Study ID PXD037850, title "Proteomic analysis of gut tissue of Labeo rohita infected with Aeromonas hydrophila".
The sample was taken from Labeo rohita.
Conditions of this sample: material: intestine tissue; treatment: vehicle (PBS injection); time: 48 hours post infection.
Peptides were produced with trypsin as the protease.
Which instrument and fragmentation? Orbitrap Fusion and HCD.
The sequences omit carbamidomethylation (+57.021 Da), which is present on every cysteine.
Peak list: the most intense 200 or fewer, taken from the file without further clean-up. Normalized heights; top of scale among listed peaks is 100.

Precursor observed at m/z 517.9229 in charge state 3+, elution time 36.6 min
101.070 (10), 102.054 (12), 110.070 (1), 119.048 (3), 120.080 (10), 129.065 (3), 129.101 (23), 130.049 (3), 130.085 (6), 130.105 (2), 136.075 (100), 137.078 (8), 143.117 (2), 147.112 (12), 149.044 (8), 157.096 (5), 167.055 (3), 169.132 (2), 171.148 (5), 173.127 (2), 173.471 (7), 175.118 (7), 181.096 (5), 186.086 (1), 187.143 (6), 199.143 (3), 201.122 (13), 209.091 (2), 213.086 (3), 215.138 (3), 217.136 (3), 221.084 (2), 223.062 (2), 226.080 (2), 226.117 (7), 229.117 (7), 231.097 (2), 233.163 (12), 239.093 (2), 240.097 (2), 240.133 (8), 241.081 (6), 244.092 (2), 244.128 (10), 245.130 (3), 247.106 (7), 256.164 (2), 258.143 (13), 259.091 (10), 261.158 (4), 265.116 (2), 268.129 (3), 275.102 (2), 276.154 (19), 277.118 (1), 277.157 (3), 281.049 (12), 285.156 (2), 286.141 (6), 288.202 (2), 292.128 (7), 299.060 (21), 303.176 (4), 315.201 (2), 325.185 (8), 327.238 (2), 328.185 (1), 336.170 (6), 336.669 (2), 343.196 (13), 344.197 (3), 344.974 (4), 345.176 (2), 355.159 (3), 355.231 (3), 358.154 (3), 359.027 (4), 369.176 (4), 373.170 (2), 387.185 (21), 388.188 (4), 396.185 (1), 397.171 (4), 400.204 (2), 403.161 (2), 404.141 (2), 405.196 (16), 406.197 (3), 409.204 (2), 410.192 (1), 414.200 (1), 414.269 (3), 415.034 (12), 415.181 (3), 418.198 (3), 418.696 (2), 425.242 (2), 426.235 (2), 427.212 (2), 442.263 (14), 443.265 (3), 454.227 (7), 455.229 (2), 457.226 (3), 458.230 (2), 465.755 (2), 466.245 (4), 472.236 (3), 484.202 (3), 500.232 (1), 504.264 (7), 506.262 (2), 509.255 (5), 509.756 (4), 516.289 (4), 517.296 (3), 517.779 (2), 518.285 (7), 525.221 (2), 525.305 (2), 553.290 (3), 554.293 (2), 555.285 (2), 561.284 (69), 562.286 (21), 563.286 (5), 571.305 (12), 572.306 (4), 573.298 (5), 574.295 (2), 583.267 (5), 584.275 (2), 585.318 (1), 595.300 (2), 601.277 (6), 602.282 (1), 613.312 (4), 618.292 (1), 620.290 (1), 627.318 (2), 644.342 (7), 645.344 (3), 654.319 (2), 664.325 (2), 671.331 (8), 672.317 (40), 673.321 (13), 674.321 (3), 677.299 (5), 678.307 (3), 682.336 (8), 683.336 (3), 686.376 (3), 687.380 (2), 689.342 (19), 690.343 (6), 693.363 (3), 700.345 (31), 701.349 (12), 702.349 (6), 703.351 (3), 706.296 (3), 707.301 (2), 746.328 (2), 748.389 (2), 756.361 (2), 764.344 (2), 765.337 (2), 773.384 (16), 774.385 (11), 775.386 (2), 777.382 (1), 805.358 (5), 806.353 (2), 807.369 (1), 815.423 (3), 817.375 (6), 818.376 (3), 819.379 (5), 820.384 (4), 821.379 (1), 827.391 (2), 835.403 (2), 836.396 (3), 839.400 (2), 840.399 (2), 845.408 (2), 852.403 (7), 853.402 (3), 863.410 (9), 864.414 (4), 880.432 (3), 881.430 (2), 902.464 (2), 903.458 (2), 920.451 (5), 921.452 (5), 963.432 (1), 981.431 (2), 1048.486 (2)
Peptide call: DKVVEEYQGVEEK
P(correct): 99%
Other possibilities: none in contention
PTMs: none | Formula: C67H106N16O26 | Calculated monoisotopic mass: 1550.7464 Da | Error: +0.3 ppm | Source protein: Serine beta-lactamase mitochondrial isoform X1 (ROHU_021114, A0A498MZD1) | Order not shown by the fragments: D1-K2
Matched peaks: [(136.075, "Y immonium"), (561.284, "y5"), (672.317, "y6-NH3"), (700.345, "b6"), (129.101, "y1-H2O"), (562.286, "y5 iso1"), (387.185, "y3-H2O"), (689.342, "y6"), (276.154, "y2"), (405.196, "y3"), (442.263, "b4"), (258.143, "y2-H2O"), (673.321, "y6-NH3 iso1"), (343.196, "b3"), (201.122, "int(VE-CO)"), (102.054, "E immonium"), (701.349, "b6 iso1"), (571.305, "b5"), (147.112, "y1"), (101.070, "Q immonium"), (259.091, "int(EE)"), (244.128, "b2"), (863.410, "b7"), (671.331, "y6-H2O"), (137.078, "Y immonium iso1"), (325.185, "b3-H2O"), (682.336, "b6-H2O"), (292.128, "int(YQ)"), (226.117, "b2-H2O"), (852.403, "y7"), (229.117, "int(VE)"), (504.264, "y4"), (690.343, "y6 iso1"), (336.170, "y6-H2O 2+"), (130.085, "y1-NH3"), (702.349, "b6 iso2"), (241.081, "int(EE-H2O)"), (563.286, "y5 iso2"), (157.096, "int(GV)"), (171.148, "int(VV-CO)"), (864.414, "b7 iso1"), (388.188, "y3-H2O iso1"), (572.306, "b5 iso1"), (853.402, "y7 iso1"), (415.181, "int(GVEE)"), (457.226, "int(VVEE)"), (674.321, "y6-NH3 iso2"), (443.265, "b4 iso1"), (683.336, "b6-H2O iso1"), (553.290, "b5-H2O"), (199.143, "int(VV)"), (414.269, "a4"), (406.197, "y3 iso1"), (277.157, "y2 iso1"), (703.351, "b6 iso3"), (344.197, "b3 iso1"), (245.130, "b2 iso1"), (336.669, "y6-H2O 2+ iso1"), (231.097, "int(EE-CO)"), (345.176, "y6 2+"), (315.201, "a3"), (285.156, "int(QGV)"), (130.105, "y1-H2O iso1"), (458.230, "int(VVEE) iso1"), (554.293, "b5-H2O iso1"), (327.238, "int(KVV)"), (1048.486, "b9"), (425.242, "b4-NH3"), (186.086, "int(QG)"), (963.432, "y8-H2O"), (328.185, "int(VVE)")]